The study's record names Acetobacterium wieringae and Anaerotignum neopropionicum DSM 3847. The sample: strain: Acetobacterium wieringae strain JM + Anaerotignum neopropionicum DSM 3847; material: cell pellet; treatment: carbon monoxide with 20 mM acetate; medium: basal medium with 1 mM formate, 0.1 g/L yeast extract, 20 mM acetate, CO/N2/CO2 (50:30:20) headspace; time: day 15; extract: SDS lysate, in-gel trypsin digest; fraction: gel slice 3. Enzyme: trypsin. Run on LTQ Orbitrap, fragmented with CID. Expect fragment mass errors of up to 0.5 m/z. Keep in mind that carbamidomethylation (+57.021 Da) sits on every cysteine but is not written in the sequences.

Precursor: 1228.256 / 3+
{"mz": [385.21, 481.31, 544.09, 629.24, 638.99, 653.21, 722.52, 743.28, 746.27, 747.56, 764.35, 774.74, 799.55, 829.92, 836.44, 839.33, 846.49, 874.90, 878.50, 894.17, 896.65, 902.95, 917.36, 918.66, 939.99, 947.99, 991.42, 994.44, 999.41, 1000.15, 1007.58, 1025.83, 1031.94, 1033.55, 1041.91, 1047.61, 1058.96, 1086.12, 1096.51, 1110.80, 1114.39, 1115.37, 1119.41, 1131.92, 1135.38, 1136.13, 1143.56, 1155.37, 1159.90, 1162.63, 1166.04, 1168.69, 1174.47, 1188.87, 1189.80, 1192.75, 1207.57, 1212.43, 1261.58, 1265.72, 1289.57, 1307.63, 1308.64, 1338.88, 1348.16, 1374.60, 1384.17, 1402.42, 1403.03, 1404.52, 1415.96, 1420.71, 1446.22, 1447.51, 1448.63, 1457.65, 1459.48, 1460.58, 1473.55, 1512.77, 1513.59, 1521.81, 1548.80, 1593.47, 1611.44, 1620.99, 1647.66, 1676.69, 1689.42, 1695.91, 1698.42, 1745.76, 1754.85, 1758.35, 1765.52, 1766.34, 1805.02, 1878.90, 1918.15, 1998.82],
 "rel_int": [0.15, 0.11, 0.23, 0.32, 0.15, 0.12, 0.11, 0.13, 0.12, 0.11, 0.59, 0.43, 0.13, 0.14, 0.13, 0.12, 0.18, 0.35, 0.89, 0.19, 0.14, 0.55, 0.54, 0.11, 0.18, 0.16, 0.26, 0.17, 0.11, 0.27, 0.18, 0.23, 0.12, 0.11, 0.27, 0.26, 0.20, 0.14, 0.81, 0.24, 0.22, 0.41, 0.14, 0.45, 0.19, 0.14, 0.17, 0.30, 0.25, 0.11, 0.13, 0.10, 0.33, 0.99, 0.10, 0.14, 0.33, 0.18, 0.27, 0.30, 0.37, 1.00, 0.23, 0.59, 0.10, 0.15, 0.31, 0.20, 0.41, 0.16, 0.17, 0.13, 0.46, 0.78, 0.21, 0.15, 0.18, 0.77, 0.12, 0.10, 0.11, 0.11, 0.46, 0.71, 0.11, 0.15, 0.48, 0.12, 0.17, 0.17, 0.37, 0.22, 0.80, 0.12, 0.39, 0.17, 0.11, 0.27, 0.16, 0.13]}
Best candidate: SLGADPTQM[Oxidation]PFGEVFTALQQGAIDGQENPYDTIR
P(correct): 99%
Mods: oxidation on M9
Molecular formula: C160H244N42O56S
Monoisotopic mass: 3681.7257 Da
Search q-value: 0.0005
Protein match: 2,3-diketo-L-gulonate-binding periplasmic protein YiaO (yiaO_4, A0A136WDE6)
Measured neutral mass: 3681.746 Da
Peaks accounted for:
* 746.27 = y6-H2O or y13++
* 764.35 = y6
* 774.74 = y14++
* 878.50 = y7
* 902.95 = y16++
* 917.36 = b9
* 939.99 = b18++
* 1007.58 = y8
* 1058.96 = b20-H2O++
* 1096.51 = b21++
* 1119.41 = y20++
* 1131.92 = b22++
* 1135.38 = y9
* 1143.56 = b11-H2O
* 1168.69 = y21++
* 1188.87 = b23++
* 1192.75 = y10
* 1261.58 = y23++
* 1265.72 = b25-H2O++
* 1307.63 = y11
* 1308.64 = y11 13C
* 1338.88 = b26++
* 1403.03 = b27++
* 1420.71 = y12
* 1457.65 = y26++
* 1460.58 = b28++
* 1548.80 = y14
* 1593.47 = b15
* 1647.66 = b31++
* 1676.69 = y15
* 1689.42 = b32-H2O++
* 1698.42 = b32++
* 1745.76 = b33-H2O++
* 1754.85 = b33++
* 1805.02 = y16
* 1878.90 = b18